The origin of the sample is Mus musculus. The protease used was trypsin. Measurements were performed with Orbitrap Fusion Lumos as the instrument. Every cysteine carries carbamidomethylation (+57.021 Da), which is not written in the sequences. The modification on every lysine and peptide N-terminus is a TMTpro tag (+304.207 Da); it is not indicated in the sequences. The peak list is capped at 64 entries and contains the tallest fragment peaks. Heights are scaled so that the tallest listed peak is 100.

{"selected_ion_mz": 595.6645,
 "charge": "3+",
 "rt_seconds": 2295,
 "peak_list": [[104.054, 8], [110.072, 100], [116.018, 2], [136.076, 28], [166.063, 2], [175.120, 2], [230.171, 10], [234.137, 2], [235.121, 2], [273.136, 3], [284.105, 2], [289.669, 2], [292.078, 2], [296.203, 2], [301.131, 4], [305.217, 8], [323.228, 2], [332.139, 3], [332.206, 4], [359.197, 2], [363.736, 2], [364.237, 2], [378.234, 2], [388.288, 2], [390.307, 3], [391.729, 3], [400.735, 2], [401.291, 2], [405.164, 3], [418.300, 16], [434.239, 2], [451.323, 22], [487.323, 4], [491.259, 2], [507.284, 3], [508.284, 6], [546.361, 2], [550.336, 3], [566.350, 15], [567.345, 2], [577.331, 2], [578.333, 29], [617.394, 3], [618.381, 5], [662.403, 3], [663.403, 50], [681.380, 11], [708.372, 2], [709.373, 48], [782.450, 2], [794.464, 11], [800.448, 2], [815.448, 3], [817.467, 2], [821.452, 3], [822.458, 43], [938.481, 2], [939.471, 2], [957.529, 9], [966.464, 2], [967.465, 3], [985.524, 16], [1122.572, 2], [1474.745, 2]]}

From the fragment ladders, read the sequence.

At charge 3+, a precursor m/z of 595.6645 gives a neutral mass of 1783.972 Da.

y ladder as read from the C-terminus, with water plus a proton (19.018) as the base:
y1 451.323: +432.305 = K(+304.21)
y2 566.350: +115.027 = D
y3 663.403: +97.053 = P
Remainder from the last y ion to MH+: 1121.58 = an unresolved gap

b ions in order from the N-terminus, measured from a proton (1.007):
b1 418.300: +417.293 = L/I with the terminal +304.21
b2 578.333: +160.033 = C(+57.02)
b3 709.373: +131.040 = M
b4 822.458: +113.085 = L/I
b5 985.524: +163.066 = Y
b6 1122.572: +137.048 = H
Last b ion to whole peptide (MH+, less water): 644.40 = an unresolved gap

LCMLYHPDK matches; calculated mass 1783.961 Da. Telling L from I takes more than these masses.

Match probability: 99%
Peak identities: 110.072 [immonium H], 663.403 [y(3)], 709.373 [b(3)], 822.458 [b(4)], 578.333 [b(2)], 136.076 [immonium Y], 451.323 [y(1)], 985.524 [b(5)], 418.300 [b(1)], 566.350 [y(2)], 794.464 [a(4)], 681.380 [a(3)], 957.529 [a(5)], 104.054 [immonium M], 305.217 [whole tag], 332.206 [y(3)^2], 301.131 [int YH], 405.164 [int CML], 390.307 [a(1)], 273.136 [int YH-CO], 550.336 [a(2)], 391.729 [y(4)-H2O^2], 782.450 [y(4)-H2O], 235.121 [int HP], 1122.572 [b(6)], 292.078 [int CM], 400.735 [y(4)^2]